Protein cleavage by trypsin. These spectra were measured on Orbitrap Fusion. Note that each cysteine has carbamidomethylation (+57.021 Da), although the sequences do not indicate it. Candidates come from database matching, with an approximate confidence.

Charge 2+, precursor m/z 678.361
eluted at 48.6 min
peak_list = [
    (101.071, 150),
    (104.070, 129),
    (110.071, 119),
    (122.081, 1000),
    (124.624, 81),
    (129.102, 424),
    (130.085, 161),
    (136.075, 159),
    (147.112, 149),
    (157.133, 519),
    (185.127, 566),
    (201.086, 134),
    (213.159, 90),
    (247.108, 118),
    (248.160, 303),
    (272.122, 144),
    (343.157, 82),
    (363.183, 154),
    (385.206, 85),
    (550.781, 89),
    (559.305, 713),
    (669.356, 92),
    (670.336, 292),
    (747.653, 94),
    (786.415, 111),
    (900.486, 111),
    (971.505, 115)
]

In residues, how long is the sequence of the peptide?
Peptide length = 13 residues.

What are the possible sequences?
LAEAANVQPVDTK 99%

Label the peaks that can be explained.
ion	m/z
y1	147.112
y2	248.160
y3	363.183
y5	559.305
y8	900.486
y9	971.505
b2	185.127
b4	385.206
b7	669.356
y1-H2O	129.102
y1-NH3	130.085
y6-NH3	670.336
a2	157.133
int(AE)	201.086
int(AEA)	272.122
int(AEAA)	343.157
immonium Q	101.071

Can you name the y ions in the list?
y1, y2, y3, y5, y8 and y9.